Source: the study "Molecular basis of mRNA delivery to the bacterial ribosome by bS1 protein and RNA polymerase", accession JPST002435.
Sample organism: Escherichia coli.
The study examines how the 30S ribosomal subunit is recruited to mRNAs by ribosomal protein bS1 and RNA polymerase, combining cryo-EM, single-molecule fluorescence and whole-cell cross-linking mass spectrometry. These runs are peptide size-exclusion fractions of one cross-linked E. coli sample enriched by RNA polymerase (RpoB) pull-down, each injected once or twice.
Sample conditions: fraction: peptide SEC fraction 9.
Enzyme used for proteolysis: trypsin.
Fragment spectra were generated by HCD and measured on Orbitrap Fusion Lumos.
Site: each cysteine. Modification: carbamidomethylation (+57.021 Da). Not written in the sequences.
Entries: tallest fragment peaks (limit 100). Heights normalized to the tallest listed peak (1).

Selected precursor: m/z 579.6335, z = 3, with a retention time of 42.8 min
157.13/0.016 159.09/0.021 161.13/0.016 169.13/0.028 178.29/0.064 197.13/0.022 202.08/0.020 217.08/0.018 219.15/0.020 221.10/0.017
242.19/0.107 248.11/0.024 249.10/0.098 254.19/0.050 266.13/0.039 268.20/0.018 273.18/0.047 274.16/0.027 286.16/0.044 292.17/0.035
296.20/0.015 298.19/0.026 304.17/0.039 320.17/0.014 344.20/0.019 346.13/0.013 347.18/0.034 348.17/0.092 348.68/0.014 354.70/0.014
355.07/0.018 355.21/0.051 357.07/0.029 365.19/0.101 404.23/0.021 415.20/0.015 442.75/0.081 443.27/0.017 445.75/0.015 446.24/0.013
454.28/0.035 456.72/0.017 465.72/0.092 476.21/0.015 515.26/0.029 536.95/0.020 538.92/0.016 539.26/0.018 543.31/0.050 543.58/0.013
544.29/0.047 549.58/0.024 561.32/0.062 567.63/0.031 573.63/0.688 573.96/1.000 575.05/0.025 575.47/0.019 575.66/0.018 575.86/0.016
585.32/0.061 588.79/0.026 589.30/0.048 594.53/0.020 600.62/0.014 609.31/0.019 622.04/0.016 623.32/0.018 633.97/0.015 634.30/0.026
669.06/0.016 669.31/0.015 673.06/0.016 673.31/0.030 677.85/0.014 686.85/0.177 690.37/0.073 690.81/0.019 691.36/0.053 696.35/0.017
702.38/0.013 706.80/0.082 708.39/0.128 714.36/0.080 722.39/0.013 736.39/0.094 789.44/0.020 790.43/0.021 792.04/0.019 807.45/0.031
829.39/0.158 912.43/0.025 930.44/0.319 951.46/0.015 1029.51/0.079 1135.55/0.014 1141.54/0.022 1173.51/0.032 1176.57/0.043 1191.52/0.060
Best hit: none found